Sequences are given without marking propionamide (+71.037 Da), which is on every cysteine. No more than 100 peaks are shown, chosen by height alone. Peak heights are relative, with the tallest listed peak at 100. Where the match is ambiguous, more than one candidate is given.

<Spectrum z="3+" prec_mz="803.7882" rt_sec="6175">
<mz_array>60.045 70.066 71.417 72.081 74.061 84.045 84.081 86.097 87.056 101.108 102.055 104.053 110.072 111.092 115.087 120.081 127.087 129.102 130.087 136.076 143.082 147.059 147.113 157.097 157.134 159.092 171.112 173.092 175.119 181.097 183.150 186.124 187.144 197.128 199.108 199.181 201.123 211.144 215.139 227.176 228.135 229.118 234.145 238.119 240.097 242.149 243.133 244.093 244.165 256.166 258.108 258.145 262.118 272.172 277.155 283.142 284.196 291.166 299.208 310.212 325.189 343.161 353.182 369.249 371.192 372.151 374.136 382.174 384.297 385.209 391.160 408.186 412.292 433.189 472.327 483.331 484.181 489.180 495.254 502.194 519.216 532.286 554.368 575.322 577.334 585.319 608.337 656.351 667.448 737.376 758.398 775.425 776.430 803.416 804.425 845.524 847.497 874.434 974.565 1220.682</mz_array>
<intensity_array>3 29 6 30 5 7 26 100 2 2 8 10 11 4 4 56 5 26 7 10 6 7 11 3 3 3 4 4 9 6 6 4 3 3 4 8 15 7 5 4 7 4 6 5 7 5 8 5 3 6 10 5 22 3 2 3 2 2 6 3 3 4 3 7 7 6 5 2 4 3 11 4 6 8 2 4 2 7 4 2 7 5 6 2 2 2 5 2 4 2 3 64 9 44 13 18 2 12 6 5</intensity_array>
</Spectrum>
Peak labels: 147.113 y1, 74.061 y1²⁺, 234.145 y2, 291.166 y3, 495.254 y5, 608.337 y6, 737.376 y7, 874.434 y8, 186.124 b2, 299.208 b3, 412.292 b4, 483.331 b5, 554.368 b6, 667.448 b7, 129.102 y1-H2O, 130.087 y1-NH3, 575.322 b12-H2O²⁺, 1220.682 b13-H2O, 101.108 a1, 384.297 a4, 256.166 internal IAA, 262.118 internal GFG, 284.196 internal GLI, 369.249 internal LIAA, 60.045 imm S, 70.066 imm P, 84.045 imm E-H2O, 84.081 imm K-NH3, 86.097 imm L/I, 102.055 imm E, 110.072 imm H, 120.081 imm F
Peptide call: KGLIAAICAGPTALLAHEIGFGSK [high]
PTMs: only the fixed ones | Precursor error: +7.4 ppm | Bonds covered: 13 of 23 | Species: Homo sapiens | Measured neutral mass: 2408.343 Da | Order not fixed by the main ion series: K1-G2, C8-A16, G20-F21

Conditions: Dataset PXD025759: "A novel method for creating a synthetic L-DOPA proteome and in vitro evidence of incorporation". The sample was prepared from Homo sapiens. Conditions of this sample: strain: SH-SY5Y; material: cell lysate tryptic digest (pooled, untreated cells); treatment: none (unconverted control digest); dose: none. Peptides were produced with trypsin as the protease. Mass spectrometer used: Q Exactive.